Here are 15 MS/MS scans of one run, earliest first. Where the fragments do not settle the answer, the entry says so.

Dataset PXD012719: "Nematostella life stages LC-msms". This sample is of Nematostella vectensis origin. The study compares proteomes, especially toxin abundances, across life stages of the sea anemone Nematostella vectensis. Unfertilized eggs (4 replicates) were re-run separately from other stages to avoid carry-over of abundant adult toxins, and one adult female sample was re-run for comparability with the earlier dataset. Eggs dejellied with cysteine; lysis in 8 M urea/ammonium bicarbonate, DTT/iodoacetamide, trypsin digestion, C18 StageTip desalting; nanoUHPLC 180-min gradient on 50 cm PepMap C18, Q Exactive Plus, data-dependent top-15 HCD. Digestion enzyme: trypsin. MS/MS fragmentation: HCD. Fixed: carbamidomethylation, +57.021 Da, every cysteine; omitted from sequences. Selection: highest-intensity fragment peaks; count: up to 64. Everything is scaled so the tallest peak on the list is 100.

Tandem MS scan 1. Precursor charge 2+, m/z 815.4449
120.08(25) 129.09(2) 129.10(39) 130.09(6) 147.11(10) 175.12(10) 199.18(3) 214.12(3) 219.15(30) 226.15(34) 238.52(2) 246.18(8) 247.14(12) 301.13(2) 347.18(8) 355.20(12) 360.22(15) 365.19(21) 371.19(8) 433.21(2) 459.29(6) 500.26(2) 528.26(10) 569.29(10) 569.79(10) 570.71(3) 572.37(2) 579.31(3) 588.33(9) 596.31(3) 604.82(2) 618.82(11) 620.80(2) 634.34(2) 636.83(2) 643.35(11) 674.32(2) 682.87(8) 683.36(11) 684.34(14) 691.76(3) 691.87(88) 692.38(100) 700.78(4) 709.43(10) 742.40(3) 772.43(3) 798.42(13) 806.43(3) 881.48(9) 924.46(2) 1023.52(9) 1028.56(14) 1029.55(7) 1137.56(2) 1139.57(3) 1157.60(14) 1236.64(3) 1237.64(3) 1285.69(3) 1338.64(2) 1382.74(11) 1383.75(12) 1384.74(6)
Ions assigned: 692.38 = y12++ 13C | 691.87 = y12++ | 129.10 = y1-H2O | 226.15 = PK internal | 219.15 = a2 | 120.08 = imm. F | 360.22 = y3 | 1157.60 = y10 | 1028.56 = y9 | 355.20 = PKE internal | 247.14 = b2 | 1383.75 = y12 13C | 643.35 = y11++ | 683.36 = y12-NH3++ | 1382.74 = y12 | 147.11 = y1 | 709.43 = y6 | 881.48 = y8 | 682.87 = y12-H2O++ | 246.18 = y2 | 130.09 = y1-NH3 | 459.29 = y4 | 806.43 = p-NH3++ | 1285.69 = y11 | 1139.57 = y10-H2O | 214.12 = VN internal | 572.37 = y5 | 634.34 = y11-H2O++
Shortlist:
#1 FVPKEFGDHLVNVK isolated at M+1: very high, 99%
Monoisotopic mass: 1627.8722 Da | Bond coverage: 11 of 13

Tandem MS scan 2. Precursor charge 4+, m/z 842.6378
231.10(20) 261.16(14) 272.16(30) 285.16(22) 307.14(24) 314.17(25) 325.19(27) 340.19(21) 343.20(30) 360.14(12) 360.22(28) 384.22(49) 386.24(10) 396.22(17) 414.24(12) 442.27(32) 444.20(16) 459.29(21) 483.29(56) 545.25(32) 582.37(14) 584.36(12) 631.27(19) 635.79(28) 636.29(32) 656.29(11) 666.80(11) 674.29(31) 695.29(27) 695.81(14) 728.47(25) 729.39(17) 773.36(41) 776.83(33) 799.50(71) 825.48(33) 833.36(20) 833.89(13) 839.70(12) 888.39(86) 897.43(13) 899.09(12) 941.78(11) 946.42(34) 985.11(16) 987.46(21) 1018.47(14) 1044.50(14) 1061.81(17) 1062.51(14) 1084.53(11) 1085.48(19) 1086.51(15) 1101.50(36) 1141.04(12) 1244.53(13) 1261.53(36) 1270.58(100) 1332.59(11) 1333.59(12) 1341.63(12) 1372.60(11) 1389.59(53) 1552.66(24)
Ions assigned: 888.39 = y7 | 1389.59 = y12 | 773.36 = y6 | 1101.50 = y9 | 1261.53 = y10 | 946.42 = y16++ | 776.83 = y13++ | 545.25 = y4 | 674.29 = y5 | 695.29 = y12++ | 314.17 = b3 | 1552.66 = y13 | 307.14 = y2 | 987.46 = y8 | 340.19 = PEL internal | 231.10 = ET internal | 833.36 = y14++ | 631.27 = y10++ | 444.20 = y3 | 1086.51 = b10 | 1044.50 = b19-H2O++ | 1018.47 = y26+++ | 1244.53 = y10-NH3 | 1141.04 = y19++ | 360.14 = ETE internal | 1333.59 = y11 13C | 656.29 = y5-H2O | 1332.59 = y11 | 666.80 = y11++ | 941.78 = y24+++
Shortlist:
#1 IAETEEGENIKFNPELYGACNVDVETHCK isolated at M+1: high, 95%
Monoisotopic mass: 3365.5180 Da | Bond coverage: 17 of 28

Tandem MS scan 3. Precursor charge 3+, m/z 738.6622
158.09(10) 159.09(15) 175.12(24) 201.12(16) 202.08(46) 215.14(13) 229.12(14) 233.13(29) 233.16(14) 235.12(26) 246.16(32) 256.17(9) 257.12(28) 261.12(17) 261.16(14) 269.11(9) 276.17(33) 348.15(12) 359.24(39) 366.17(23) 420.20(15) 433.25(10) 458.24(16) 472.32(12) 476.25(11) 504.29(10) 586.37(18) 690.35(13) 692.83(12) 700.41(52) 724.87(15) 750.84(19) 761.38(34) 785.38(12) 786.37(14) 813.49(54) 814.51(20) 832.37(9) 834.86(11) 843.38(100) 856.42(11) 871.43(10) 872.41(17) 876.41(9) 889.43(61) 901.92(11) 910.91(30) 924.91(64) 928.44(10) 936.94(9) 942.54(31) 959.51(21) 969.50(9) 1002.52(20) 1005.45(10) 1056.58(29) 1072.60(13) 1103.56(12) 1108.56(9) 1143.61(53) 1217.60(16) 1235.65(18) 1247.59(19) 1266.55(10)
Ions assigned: 843.38 = b15++ | 924.91 = b16++ | 366.17 = y3 | 1247.59 = b12 | 420.20 = b4 | 159.09 = imm. W | 692.83 = b13++ | 348.15 = y3-H2O | 834.86 = b15-NH3++ | 158.09 = a2 | 269.11 = y2
Shortlist:
#1 NAPHPQAVVMSDHWDYPYS: high, 85%
#2 another sequence or form: very low, 15%
Monoisotopic mass: 2212.9636 Da | Bond coverage: 6 of 18

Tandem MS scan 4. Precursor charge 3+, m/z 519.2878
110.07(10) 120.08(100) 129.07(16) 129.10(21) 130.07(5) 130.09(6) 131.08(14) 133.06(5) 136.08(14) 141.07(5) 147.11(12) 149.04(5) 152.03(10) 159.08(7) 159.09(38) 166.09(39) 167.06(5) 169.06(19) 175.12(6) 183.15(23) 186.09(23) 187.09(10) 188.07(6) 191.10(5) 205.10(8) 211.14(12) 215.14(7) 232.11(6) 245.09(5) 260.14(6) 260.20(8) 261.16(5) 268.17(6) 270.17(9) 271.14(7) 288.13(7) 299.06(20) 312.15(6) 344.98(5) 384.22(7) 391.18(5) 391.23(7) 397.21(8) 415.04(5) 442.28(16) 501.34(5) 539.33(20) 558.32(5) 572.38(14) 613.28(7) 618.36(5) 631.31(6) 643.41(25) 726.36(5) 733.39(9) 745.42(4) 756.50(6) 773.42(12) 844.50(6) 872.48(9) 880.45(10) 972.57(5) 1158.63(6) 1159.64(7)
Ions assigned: 643.41 = y6 | 186.09 = b2 | 129.10 = y1-H2O | 169.06 = b2-NH3 | 572.38 = y5 | 147.11 = y1 | 260.20 = y2 | 1159.64 = y11 13C | 130.09 = y1-NH3 | 1158.63 = y11 | 756.50 = y7 | 972.57 = y9 | 501.34 = y4
Shortlist:
#1 GQPLGESEIAAQLLK isolated at M+2: high, 90%
Monoisotopic mass: 1552.8461 Da | Bond coverage: 9 of 14

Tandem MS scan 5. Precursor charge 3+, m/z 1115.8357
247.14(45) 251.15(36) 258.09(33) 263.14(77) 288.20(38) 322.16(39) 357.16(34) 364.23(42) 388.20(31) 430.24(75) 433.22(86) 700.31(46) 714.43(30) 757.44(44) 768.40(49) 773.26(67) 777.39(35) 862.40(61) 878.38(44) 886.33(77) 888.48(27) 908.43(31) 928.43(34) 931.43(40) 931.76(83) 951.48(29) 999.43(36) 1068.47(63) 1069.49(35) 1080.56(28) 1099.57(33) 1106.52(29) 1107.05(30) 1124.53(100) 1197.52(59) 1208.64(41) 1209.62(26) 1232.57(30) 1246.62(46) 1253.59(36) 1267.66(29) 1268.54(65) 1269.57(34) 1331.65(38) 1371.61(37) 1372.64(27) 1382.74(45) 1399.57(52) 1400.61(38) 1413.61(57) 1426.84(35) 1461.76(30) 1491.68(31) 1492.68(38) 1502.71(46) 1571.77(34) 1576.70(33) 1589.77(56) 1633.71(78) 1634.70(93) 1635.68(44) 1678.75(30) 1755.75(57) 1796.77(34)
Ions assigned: 1268.54 = y11 | 1068.47 = y9 | 1197.52 = y10 | 1755.75 = y15 | 1589.77 = b14 | 1399.57 = y12 | 700.31 = y12++ | 878.38 = y15++ | 364.23 = b3 | 1208.64 = b11 | 251.15 = b2 | 357.16 = PCV internal | 1571.77 = b14-H2O | 1269.57 = b22++ | 908.43 = y8
Shortlist:
#1 LHLPEPLTSGYYMSPCVMAECTDDMTVVK isolated at M+1: high, 90%
Monoisotopic mass: 3343.4943 Da | Bond coverage: 10 of 28

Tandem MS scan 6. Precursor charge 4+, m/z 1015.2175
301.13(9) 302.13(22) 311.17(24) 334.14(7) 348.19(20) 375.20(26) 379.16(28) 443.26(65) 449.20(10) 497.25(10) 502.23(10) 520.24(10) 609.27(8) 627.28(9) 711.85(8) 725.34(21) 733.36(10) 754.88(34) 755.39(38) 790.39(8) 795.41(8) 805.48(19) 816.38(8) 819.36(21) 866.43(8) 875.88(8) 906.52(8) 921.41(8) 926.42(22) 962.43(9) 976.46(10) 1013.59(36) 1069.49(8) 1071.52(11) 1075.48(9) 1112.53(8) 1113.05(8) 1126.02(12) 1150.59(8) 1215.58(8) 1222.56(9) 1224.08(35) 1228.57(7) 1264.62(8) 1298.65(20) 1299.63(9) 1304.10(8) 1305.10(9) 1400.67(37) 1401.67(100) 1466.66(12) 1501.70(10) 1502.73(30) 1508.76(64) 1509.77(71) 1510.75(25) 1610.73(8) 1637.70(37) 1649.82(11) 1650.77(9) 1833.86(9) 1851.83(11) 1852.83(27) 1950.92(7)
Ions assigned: 443.26 = y4 | 1637.70 = y14 | 1224.08 = y21++ | 1852.83 = y16 13C | 375.20 = b3 | 311.17 = PVN internal | 926.42 = y16++ | 725.34 = b12++ | 819.36 = y14++ | 1126.02 = y19++ | 1071.52 = y9 | 1851.83 = y16 | 1501.70 = y26-H2O++ | 497.25 = PVNW internal | 1222.56 = b10 | 1304.10 = y22++ | 816.38 = y21+++ | 795.41 = y7 | 1215.58 = y21-NH3++ | 1950.92 = y17 | 334.14 = FGE internal
Shortlist:
#1 NFICEKPFGENLCPVNWVTIGDSCFEFNTHPAQK isolated at M+2: high, 85%
#2 another sequence or form: very low, 15%
Monoisotopic mass: 4054.8441 Da | Bond coverage: 11 of 33

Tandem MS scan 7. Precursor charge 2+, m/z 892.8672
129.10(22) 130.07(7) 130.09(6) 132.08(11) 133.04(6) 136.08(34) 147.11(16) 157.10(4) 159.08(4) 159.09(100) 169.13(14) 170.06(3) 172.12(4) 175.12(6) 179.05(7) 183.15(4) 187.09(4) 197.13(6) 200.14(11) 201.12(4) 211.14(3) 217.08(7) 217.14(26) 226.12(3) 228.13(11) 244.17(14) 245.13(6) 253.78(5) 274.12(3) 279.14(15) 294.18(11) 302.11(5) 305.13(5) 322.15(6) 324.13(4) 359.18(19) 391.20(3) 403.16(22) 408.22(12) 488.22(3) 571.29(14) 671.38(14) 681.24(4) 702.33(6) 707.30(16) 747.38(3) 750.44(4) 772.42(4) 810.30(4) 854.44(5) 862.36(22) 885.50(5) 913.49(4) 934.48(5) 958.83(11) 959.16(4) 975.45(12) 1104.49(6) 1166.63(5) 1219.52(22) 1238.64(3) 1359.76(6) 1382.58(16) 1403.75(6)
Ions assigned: 159.09 = imm. W | 136.08 = imm. Y | 1219.52 = y9 | 403.16 = b3 | 862.36 = y6 | 129.10 = y1-H2O | 147.11 = y1 | 1382.58 = y10 | 571.29 = y4 | 408.22 = y3 | 975.45 = y7 | 294.18 = y2 | 217.08 = b2 | 702.33 = y5 | 1104.49 = y8 | 133.04 = imm. C(cam) | 130.09 = y1-NH3 | 302.11 = DW internal | 810.30 = b6 | 681.24 = b5 | 274.12 = IC internal | 391.20 = y3-NH3 | 488.22 = y7++
Shortlist:
#1 TDWYDEICMYNFK: very high, 99%
Monoisotopic mass: 1783.7222 Da | Bond coverage: 11 of 12

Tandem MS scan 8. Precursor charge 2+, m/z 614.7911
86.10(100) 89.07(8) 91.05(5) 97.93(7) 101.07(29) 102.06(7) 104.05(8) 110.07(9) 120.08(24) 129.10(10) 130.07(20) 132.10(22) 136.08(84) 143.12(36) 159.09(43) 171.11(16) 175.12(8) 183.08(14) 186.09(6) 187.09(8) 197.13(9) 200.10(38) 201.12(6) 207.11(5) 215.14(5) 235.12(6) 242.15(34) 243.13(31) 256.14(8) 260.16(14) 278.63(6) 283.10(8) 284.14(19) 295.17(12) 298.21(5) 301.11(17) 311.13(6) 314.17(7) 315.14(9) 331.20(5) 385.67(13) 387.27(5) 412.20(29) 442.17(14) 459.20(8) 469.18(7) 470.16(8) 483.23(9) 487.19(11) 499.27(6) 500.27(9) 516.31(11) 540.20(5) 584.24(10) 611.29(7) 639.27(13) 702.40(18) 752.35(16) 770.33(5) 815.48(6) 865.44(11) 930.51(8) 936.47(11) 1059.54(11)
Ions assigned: 86.10 = imm. L/I | 159.09 = imm. W | 242.15 = y2-H2O | 243.13 = y2-NH3 | 412.20 = PWQ internal | 101.07 = a1 | 132.10 = y1 | 301.11 = b3 | 260.16 = y2 | 487.19 = b4 | 584.24 = b5 | 483.23 = PWQA internal | 283.10 = b3-H2O | 470.16 = b4-NH3 | 459.20 = a4 | 469.18 = b4-H2O | 314.17 = y3-NH3 | 186.09 = b2 | 770.33 = b6 | 331.20 = y3
Shortlist:
#1 QGDWPWQAQL: very high, 99%
Monoisotopic mass: 1227.5673 Da | Bond coverage: 8 of 9

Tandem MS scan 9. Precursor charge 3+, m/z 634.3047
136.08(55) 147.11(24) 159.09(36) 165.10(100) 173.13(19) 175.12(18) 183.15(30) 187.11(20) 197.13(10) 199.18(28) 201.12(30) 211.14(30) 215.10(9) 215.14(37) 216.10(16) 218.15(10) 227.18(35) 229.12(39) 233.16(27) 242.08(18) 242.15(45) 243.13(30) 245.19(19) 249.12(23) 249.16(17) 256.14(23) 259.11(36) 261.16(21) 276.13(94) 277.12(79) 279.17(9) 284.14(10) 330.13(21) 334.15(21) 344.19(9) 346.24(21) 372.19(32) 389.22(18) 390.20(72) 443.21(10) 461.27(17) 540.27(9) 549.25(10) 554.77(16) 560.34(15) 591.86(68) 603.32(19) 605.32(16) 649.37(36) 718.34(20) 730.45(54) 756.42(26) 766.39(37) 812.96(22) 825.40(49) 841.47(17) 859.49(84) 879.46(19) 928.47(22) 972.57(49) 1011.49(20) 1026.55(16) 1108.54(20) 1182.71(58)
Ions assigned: 136.08 = imm. Y | 825.40 = y8 | 159.09 = imm. W | 201.12 = y2-NH3 | 147.11 = y1 | 1108.54 = y10 | 1011.49 = y9 | 554.77 = y10++ | 216.10 = b2 | 605.32 = y6 | 218.15 = y2 | 549.25 = b4
Shortlist:
#1 SQFWMIPWGYTTANAK: high, 95%
Monoisotopic mass: 1899.8978 Da | Bond coverage: 8 of 15

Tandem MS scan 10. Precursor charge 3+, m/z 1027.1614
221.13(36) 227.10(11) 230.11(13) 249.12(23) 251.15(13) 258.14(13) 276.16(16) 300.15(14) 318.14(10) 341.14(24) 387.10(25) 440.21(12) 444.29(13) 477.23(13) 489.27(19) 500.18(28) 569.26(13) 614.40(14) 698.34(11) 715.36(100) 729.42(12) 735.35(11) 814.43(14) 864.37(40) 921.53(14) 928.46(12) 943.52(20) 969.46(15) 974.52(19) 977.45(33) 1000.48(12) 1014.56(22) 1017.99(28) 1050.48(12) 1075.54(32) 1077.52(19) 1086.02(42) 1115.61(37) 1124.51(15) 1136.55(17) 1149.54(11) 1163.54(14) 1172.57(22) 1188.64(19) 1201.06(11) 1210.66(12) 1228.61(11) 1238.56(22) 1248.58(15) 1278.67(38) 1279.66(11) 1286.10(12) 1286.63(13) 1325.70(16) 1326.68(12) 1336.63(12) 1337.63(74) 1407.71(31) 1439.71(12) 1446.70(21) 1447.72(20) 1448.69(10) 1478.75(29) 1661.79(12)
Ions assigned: 1086.02 = y18++ | 221.13 = a2 | 249.12 = b2 | 1172.57 = b22++ | 1446.70 = y11 | 1077.52 = y18-NH3++ | 1136.55 = y19++ | 1163.54 = b22-H2O++ | 300.15 = DLA internal | 1050.48 = y7 | 1661.79 = y13 | 1000.48 = y16-NH3++ | 1336.63 = y23++ | 1286.10 = y22++ | 1149.54 = y8 | 735.35 = y5 | 1228.61 = y21++ | 318.14 = b3-H2O
Shortlist:
#1 TFSATDLATPGAFHTNPSLVWEFYSYR isolated at M+1: high, 90%
Monoisotopic mass: 3077.4559 Da | Bond coverage: 11 of 26

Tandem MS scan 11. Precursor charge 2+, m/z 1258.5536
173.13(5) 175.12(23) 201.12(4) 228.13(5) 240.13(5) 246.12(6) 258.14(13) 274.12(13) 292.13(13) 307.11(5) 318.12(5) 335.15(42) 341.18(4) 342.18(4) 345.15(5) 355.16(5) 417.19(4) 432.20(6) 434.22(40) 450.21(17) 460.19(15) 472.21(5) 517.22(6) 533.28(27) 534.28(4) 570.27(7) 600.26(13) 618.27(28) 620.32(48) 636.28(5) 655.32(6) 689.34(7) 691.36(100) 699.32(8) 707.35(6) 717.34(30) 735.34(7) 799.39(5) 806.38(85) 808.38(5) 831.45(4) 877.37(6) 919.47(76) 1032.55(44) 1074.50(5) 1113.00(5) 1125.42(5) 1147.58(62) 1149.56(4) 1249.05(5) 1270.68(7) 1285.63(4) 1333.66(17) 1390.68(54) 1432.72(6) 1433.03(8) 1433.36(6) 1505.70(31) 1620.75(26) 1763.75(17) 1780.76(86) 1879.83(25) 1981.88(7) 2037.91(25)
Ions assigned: 691.36 = y6 | 1780.76 = y15 | 806.38 = y7 | 919.47 = y8 | 1147.58 = y10 | 1390.68 = y12 | 620.32 = y5 | 1032.55 = y9 | 335.15 = y2 | 434.22 = y3 | 1505.70 = y13 | 717.34 = b7-H2O | 618.27 = b6-H2O | 533.28 = y4 | 1620.75 = y14 | 2037.91 = y18 | 1879.83 = y16 | 175.12 = y1 | 1333.66 = y11 | 1763.75 = y15-NH3 | 460.19 = b4-H2O | 274.12 = b3-H2O | 292.13 = b3 | 258.14 = GTV internal | 735.34 = b7 | 517.22 = b5-H2O | 877.37 = b8-H2O | 1125.42 = b10 | 345.15 = WGT internal | 240.13 = GTV-H2O internal | 173.13 = TV-CO internal | 1249.05 = p-H2O++ | 636.28 = b6 | 318.12 = y2-NH3 | 201.12 = TV internal | 417.19 = y3-NH3
Shortlist:
#1 FGSWGTVCDDGWDILDASVVCR isolated at M+1: very high, 99%
Monoisotopic mass: 2514.0944 Da | Bond coverage: 18 of 21

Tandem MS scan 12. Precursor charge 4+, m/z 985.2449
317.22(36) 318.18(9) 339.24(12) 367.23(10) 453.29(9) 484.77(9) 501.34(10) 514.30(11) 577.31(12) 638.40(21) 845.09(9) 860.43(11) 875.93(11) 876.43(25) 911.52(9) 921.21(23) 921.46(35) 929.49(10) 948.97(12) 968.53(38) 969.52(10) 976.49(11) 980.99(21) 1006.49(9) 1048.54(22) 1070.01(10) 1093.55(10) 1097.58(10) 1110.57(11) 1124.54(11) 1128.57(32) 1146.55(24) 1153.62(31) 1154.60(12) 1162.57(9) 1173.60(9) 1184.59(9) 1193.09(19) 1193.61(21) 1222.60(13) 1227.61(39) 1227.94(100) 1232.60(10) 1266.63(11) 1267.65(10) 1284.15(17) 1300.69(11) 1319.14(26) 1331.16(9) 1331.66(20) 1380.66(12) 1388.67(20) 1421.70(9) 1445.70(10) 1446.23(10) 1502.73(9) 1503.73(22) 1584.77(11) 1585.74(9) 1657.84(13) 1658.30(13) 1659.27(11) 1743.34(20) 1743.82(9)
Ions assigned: 1227.94 = y33+++ | 968.53 = y9 | 317.22 = y3 | 921.46 = y33++++ 13C | 1153.62 = y11 | 1146.55 = b30+++ | 921.21 = y33++++ | 1048.54 = b9 | 638.40 = y6 | 980.99 = p-NH3++++ | 1193.61 = y22++ | 1743.34 = y31++ | 1388.67 = b12-NH3 | 1331.66 = y24++ | 1658.30 = y29++ | 1380.66 = y25-NH3++ | 577.31 = y11++ | 1584.77 = y28++ | 1300.69 = y12 | 1445.70 = y26++ | 367.23 = PVGL internal | 501.34 = y5 | 1093.55 = y20++ | 911.52 = y8 | 1421.70 = b25++ | 1162.57 = y31+++ | 1585.74 = b28-NH3++ | 318.18 = GLF internal | 484.77 = y9++ | 453.29 = b4 | 1184.59 = y22-H2O++ | 845.09 = y23+++
Shortlist:
#1 KQPVGLFYDLDEFEAN(deam)VDRVTEAFGQGCLHAIAVK: low, 50%
#2 KQPVGLFYDLDEFEANVDRVTEAFGQ(deam)GCLHAIAVK: very low, 15%
#3 KQPVGLFYDLDEFEANVDRVTEAFGQGCLHAIAVK isolated at M+1: very low, 15%
#4 another sequence or form: very low, 20%

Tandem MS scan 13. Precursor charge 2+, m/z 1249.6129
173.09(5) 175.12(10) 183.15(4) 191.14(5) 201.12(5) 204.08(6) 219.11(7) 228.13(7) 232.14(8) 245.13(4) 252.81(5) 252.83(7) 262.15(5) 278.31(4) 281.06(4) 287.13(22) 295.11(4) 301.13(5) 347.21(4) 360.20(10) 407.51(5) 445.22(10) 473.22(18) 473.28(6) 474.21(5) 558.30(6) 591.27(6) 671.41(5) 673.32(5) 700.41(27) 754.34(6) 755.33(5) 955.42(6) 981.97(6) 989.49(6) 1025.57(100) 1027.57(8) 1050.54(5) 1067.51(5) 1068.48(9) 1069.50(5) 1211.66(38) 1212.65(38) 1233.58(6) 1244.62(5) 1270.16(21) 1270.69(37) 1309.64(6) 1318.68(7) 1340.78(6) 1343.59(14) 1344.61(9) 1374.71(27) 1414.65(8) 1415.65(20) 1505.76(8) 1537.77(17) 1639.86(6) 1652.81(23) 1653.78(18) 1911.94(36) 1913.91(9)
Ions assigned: 1025.57 = y9 | 1211.66 = y10 | 1911.94 = y16 | 700.41 = y6 | 1374.71 = y11 | 1652.81 = y13 | 287.13 = b3 | 473.22 = b4 | 1537.77 = y12 | 175.12 = y1 | 445.22 = a4 | 360.20 = y3 | 232.14 = y2 | 228.13 = NI internal | 473.28 = y4 | 201.12 = IS internal | 173.09 = b2 | 301.13 = NW internal | 673.32 = b6
Shortlist:
#1 TANWISTADYYWPLDNIIQGR isolated at M+1: very high, 99%
Monoisotopic mass: 2496.2074 Da | Bond coverage: 15 of 20

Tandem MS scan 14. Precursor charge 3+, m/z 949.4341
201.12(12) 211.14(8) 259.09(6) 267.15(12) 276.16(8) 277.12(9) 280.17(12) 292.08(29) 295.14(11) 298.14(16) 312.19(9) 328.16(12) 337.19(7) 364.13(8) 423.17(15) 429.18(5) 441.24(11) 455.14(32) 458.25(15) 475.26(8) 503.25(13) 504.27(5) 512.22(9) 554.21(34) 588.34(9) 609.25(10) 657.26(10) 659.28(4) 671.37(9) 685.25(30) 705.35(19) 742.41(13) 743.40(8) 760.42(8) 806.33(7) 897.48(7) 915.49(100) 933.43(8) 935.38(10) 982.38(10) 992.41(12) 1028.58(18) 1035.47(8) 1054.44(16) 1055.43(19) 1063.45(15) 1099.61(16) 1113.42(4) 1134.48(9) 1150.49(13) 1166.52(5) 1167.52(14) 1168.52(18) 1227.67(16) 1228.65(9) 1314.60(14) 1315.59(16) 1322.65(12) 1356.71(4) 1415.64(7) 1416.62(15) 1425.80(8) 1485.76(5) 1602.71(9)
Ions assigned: 915.49 = y8 | 554.21 = b4 | 455.14 = b3 | 685.25 = b5 | 292.08 = b2 | 705.35 = y6 | 1028.58 = y9 | 1227.67 = y12 | 1099.61 = y10 | 298.14 = PEA internal | 458.25 = y8++ | 423.17 = CYV internal | 328.16 = y3 | 441.24 = y4 | 982.38 = b8 | 657.26 = a5 | 588.34 = PITYL internal | 277.12 = FE internal | 312.19 = PIT internal | 475.26 = PITY internal | 211.14 = IP internal | 897.48 = y8-H2O | 259.09 = EE internal | 429.18 = MPEA internal | 1485.76 = y14 | 1356.71 = y13 | 1113.42 = b9
Shortlist:
#1 MCYVMPEAMTFEEGAAIPITYLTAH: very high, 99%
Monoisotopic mass: 2845.2835 Da | Bond coverage: 15 of 24

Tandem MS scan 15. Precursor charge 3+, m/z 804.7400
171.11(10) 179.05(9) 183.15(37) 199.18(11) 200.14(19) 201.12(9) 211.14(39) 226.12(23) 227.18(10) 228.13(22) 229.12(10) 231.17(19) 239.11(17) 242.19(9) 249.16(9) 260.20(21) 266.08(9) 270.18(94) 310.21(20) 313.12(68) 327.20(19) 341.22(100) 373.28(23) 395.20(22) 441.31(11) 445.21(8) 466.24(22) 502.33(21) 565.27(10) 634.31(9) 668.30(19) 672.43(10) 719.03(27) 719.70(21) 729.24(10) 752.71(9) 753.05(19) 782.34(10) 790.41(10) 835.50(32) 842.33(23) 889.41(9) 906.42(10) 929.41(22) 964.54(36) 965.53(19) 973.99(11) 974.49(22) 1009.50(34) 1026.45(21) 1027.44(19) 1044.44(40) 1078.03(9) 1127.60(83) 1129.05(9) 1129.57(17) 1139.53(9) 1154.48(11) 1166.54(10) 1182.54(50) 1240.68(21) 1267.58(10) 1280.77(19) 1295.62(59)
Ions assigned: 1127.60 = y9 | 1044.44 = b9 | 964.54 = y8 | 1009.50 = y17++ | 835.50 = y7 | 719.03 = y18+++ | 373.28 = y3 | 974.49 = y16++ 13C | 929.41 = b8 | 395.20 = b3 | 466.24 = b4 | 502.33 = y4 | 1240.68 = y10 | 260.20 = y2 | 668.30 = b6 | 753.05 = y19+++ 13C | 973.99 = y16++ | 782.34 = b7 | 906.42 = b15++ | 672.43 = y6 | 1078.03 = y18++ | 752.71 = y19+++ | 242.19 = y2-H2O | 634.31 = b11-H2O++
Shortlist:
#1 (carb)-ITHASDNFDKLYEYAVELIK: moderate, 75%
#2 another sequence or form: very low, 25%